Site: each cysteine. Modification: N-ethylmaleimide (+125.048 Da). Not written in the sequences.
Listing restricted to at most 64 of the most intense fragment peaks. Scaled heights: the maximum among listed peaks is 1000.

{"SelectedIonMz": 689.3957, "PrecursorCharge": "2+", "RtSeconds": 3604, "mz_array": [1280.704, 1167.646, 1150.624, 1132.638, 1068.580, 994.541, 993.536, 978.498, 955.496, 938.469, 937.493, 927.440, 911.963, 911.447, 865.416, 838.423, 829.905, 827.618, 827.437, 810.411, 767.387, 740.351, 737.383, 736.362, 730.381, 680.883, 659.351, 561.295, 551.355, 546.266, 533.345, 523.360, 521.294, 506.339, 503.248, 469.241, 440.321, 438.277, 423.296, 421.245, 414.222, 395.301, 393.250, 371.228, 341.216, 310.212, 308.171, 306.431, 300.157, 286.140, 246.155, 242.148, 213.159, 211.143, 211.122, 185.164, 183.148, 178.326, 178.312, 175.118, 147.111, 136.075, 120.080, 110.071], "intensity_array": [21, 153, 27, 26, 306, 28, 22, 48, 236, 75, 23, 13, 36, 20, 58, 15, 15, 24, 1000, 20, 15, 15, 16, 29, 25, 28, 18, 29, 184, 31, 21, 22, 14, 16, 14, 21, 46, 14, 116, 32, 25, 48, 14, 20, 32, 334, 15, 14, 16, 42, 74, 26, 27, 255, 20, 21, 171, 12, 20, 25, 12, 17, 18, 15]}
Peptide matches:
  PLVLQPALANDAR - secure
Monoisotopic mass: 1376.7776 Da
Observed mass: 1376.777 Da
Residues whose order the peaks leave open: P1-L2, A9-D11
Explained peaks:
  175.118 y1
  246.155 y2
  546.266 y5
  659.351 y6
  730.381 y7
  827.437 y8
  414.222 y8^2
  955.496 y9
  1068.580 y10
  1167.646 y11
  211.143 b2
  310.212 b3
  423.296 b4
  551.355 b5
  1132.638 b11
  810.411 y8-NH3
  937.493 y9-H2O
  938.469 y9-NH3
  469.241 y9-H2O^2
  1150.624 y11-NH3
  533.345 b5-H2O
  183.148 a2
  395.301 a4
  523.360 a5
  680.883 parent-NH3^2
  185.164 int LV-CO
  213.159 int LV
  242.148 int LQ
  341.216 int VLQ

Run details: Organisms in this study: Yarrowia lipolytica and Rhodotorula toruloides. Conditions of this sample: strain: IFO0880; material: cells; method: label-free data-dependent acquisition, Orbitrap Fusion Lumos. Proteolysis was carried out with trypsin. Fragment ions were generated by HCD.